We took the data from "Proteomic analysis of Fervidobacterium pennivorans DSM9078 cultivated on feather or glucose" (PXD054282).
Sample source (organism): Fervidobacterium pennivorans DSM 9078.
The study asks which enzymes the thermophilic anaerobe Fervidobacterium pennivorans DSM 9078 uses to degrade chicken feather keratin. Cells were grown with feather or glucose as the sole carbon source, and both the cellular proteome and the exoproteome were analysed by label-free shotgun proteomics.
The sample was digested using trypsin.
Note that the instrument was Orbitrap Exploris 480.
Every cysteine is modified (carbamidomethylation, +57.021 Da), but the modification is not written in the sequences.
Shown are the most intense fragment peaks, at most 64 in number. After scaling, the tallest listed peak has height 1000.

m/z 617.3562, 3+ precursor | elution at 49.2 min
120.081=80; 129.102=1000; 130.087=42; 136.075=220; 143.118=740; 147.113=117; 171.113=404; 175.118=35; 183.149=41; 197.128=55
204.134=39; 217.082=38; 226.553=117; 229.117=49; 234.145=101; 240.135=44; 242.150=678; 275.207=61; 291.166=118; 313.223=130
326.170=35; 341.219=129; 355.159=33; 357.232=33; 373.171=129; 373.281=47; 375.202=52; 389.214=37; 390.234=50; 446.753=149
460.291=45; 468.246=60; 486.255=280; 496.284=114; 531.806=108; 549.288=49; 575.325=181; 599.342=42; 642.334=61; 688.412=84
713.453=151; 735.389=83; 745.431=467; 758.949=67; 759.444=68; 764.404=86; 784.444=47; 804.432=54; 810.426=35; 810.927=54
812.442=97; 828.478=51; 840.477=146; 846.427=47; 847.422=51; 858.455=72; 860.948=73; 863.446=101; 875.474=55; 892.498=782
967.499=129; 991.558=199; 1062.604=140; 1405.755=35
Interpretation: GLYGRPPAPIDPELVKK
Confidence: fairly high
PTMs: none; Matched intensity: 37%; Backbone bonds with an ion: 7 of 16; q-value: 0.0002; Species: Fervidobacterium pennivorans; Order not shown by the fragments: G1-L2, G4-A8, P9-I10, P12-V15
Peaks accounted for: y1 = 147.113, y2 = 275.207, y6 = 713.453, y6++ = 357.232, y7 = 828.478, y14++ = 758.949, y15++ = 840.477, b2 = 171.113, b8 = 812.442, y1-H2O = 129.102, y1-NH3 = 130.087, a2 = 143.118, a8 = 784.444, int PID = 326.170, immonium Y = 136.075, y14++ 13C = 759.444
Probable co-eluting peptide: KTSEIDAIKQSVSEVSK (3+), giving y2 = 234.145, y5 = 549.288, y7 = 735.389, b8 = 858.455, y8 = 863.446